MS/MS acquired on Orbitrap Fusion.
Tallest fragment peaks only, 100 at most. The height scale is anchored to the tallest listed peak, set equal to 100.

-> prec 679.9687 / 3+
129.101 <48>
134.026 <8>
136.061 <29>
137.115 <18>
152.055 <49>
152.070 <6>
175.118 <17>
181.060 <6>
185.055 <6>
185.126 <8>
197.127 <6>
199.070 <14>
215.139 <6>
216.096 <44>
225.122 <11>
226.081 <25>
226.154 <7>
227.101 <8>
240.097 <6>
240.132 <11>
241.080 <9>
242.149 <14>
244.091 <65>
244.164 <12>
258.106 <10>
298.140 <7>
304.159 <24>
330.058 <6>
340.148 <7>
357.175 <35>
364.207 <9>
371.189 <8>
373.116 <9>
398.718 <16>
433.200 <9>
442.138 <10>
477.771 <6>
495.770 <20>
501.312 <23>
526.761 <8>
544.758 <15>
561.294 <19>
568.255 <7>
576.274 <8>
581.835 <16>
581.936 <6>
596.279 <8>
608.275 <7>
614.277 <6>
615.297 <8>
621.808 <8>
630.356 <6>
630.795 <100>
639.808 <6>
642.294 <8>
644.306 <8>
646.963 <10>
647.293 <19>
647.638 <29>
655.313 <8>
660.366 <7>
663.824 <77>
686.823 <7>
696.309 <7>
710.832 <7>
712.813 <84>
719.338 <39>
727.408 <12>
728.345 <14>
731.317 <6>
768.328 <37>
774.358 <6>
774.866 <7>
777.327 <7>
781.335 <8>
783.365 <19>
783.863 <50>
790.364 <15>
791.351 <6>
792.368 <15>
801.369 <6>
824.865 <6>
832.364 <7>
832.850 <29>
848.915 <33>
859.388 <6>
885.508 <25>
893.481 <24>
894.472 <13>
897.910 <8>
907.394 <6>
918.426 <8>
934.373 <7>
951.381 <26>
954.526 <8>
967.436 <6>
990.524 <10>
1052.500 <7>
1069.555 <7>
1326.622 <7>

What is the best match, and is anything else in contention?
NELQEPC[Carbamidomethyl]DS[Phospho]PKVKEER
ID confidence: 99%

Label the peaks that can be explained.
175.118 (y1); 304.159 (y2); 433.200 (y3); 561.294 (y4); 660.366 (y5); 885.508 (y7); 1052.500 (y8); 526.761 (y8 2+); 712.813 (y11 2+); 777.327 (y12 2+); 897.910 (y14 2+); 244.091 (b2); 357.175 (b3); 614.277 (b5); 954.526 (y8-H3PO4); 477.771 (y8-H3PO4 2+); 1069.555 (y9-H3PO4); 615.297 (y10-H3PO4 2+); 1326.622 (y11-H3PO4); 663.824 (y11-H3PO4 2+); 728.345 (y12-H3PO4 2+); 768.328 (y12-H2O 2+); 792.368 (y13-H3PO4 2+); 832.364 (y13-H2O 2+); 832.850 (y13-NH3 2+); 848.915 (y14-H3PO4 2+); 226.081 (b2-H2O); 340.148 (b3-NH3); 216.096 (a2); 226.154 (internal PK); 227.101 (internal EP); 240.097 (internal QE-H2O); 242.149 (internal LQ); 258.106 (internal QE); 371.189 (internal ELQ); 373.116 (internal PC[Carbamidomethyl]D)

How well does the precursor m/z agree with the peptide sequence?
The computed m/z is 679.9698; the error is therefore -1.6 ppm.

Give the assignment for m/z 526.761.
At m/z 526.761: y8 2+, corresponding to the last 8 residues (SPKVKEER), charge 2+.

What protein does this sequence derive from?
Pre-mRNA cleavage complex 2 protein Pcf11 (PCF11, O94913), residues 1512 to 1527.

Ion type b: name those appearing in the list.
b2, b3 and b5.